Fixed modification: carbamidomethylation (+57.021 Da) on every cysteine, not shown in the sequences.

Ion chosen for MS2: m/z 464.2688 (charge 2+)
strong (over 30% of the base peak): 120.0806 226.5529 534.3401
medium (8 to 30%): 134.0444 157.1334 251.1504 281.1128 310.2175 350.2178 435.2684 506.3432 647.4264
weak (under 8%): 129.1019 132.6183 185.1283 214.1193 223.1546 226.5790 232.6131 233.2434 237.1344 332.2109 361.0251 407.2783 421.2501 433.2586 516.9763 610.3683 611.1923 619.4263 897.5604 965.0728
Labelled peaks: 134.0444 = y1 +D; 281.1128 = y2 +F; 185.1283 = b2 +AI; 435.2684 = b4 +LH; 534.3401 = b5 +V; 647.4264 = b6 +L; 157.1334 = a2; 407.2783 = a4; 506.3432 = a5; 619.4263 = a6; 223.1546 = internal-LH-CO; 237.1344 = internal-HV; 251.1504 = internal-LH; 350.2178 = internal-LHV; 120.0806 = Imm-F
Top candidate: AILHVLFD (prob. 98%)
Precursor mass error: +0.5 ppm
Intensity explained: 74%
Backbone bonds with an ion: 5 of 7
Protein: tRNA(Met) cytidine acetate ligase (tmcAL, A0ABX5QT02)
Organism: Fervidobacterium changbaicum
Neutral mass: 926.523 Da

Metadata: The sample derives from Fervidobacterium changbaicum. Peptides were generated by digestion with trypsin. Instrument used: Orbitrap Exploris 480.